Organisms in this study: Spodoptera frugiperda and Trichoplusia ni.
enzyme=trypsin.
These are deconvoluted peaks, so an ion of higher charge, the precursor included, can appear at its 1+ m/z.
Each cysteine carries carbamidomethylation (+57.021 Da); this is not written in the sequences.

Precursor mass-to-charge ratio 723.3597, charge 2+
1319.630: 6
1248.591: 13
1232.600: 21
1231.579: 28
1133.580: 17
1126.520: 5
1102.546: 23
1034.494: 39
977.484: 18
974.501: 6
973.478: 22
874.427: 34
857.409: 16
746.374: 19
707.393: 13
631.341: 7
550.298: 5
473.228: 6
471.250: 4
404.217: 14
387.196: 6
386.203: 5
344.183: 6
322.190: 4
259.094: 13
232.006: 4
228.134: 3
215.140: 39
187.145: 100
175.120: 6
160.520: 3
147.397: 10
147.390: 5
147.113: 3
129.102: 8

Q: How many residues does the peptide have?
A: The peptide has 12 residues.

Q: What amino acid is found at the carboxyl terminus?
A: Residue: lysine (K).

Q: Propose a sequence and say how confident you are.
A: TLEEVQDNIQEK
P(correct): 99%
Close rivals: n/a

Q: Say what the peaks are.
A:
| m/z | ion |
|---|---|
| 147.113 | y1 |
| 404.217 | y3 |
| 631.341 | y5 |
| 746.374 | y6 |
| 874.427 | y7 |
| 973.478 | y8 |
| 1102.546 | y9 |
| 1231.579 | y10 |
| 215.140 | b2 |
| 344.183 | b3 |
| 473.228 | b4 |
| 129.102 | y1-H2O |
| 386.203 | y3-H2O |
| 857.409 | y7-NH3 |
| 187.145 | a2 |
| 228.134 | int(VQ) |
| 259.094 | int(EE) |
| 471.250 | int(LEEV) |

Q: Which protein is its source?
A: Facilitated trehalose transporter Tret1-like (LOC113492048, A0A7E5VA28, Trichoplusia ni), residues 446 to 457.

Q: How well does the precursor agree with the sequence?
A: Error in ppm: +0.2 (calculated m/z 723.3596).